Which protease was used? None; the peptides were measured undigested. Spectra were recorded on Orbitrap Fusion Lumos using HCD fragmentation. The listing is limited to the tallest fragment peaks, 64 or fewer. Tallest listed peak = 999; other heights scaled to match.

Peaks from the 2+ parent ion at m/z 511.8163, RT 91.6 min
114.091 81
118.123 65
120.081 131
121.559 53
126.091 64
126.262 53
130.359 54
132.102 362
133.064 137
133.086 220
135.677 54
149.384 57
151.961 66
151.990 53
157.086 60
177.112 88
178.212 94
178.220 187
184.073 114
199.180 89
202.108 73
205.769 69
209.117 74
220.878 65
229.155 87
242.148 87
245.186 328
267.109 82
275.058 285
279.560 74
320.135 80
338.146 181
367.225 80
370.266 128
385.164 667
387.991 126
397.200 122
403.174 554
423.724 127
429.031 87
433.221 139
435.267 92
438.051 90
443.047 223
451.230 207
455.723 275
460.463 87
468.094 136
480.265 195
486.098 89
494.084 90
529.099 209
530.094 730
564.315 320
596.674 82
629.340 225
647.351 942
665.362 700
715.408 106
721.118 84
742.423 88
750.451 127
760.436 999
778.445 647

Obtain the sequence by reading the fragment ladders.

Precursor m/z 511.8163 at 2+ works out to 1021.618 Da neutral mass.

Here is the b series, read from the N-terminus and starting from a proton (1.007):
b2 267.109: +266.102 = a gap, perhaps E + H
b3 338.146: +71.037 = A
b4 451.230: +113.084 = L/I
b5 564.315: +113.085 = L/I
b6 665.362: +101.047 = T
b7 778.445: +113.083 = L/I
The last b ion falls 226.17 short of MH+ minus water, which corresponds to perhaps L/I + L/I

That gives <266.102>ALLTL<226.17>; these steps do not settle the rest. L stands for leucine or isoleucine, which have the same mass.

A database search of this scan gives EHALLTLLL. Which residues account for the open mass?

266.102: EH, 266.102 by calculation
226.17: LL, 226.168 by calculation
Calculated mass 1021.617 Da; observed 1021.618 Da.

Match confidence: confident
Peak labels:
114.091 → y1-H2O
132.102 → y1
245.186 → y2
267.109 → b2
320.135 → b3-H2O
338.146 → b3
433.221 → b4-H2O
451.230 → b4
564.315 → b5
647.351 → b6-H2O
665.362 → b6
750.451 → a7
760.436 → b7-H2O
778.445 → b7